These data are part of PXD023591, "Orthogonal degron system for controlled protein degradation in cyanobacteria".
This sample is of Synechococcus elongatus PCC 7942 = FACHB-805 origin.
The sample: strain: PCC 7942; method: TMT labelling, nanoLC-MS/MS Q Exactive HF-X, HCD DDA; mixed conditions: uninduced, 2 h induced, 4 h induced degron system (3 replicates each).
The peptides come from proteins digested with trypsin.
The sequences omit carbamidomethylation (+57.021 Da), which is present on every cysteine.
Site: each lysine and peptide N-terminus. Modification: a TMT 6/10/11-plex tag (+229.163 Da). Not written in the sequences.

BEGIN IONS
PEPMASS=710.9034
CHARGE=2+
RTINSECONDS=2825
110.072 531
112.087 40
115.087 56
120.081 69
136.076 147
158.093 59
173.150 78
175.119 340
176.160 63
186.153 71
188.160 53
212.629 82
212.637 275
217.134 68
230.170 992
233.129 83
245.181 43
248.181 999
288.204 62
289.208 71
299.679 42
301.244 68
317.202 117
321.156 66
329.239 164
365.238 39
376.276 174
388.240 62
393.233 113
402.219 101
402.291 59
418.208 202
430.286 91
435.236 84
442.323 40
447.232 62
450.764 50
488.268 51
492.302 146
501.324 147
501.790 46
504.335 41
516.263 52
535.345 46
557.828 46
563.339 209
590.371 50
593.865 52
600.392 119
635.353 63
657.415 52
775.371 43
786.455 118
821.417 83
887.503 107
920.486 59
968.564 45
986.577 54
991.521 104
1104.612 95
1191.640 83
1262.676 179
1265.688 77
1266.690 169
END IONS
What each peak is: 230.17 is tag ion; 175.12 is y_1; 418.21 is y_3-NH3; 136.08 is Imm-Y; 501.32 is b_3; 600.39 is b_4; 786.46 is b_6; 317.20 is b_1; 887.50 is b_7; 991.52 is y_9; 1104.61 is y_10; 430.29 is b_2; 435.24 is y_3; 821.42 is y_7; 289.21 is a_1; 321.16 is y_2-NH3; 635.35 is y_5; 158.09 is y_1-NH3; 402.29 is a_2; 920.49 is y_8; 986.58 is b_8; 657.42 is b_5; 968.56 is b_8-H2O; 112.09 is Imm-R-NH3
Plausible peptides:
1. SLAVGETVPYR (0.99)
Chemical formula: C61[13C]4H106N15[15N]O19 | Error: -0.2 ppm | Explained intensity: 41% | Backbone bonds with an ion: 9 of 10 | Organism: Synechococcus elongatus | Order taken from the database: P9-Y10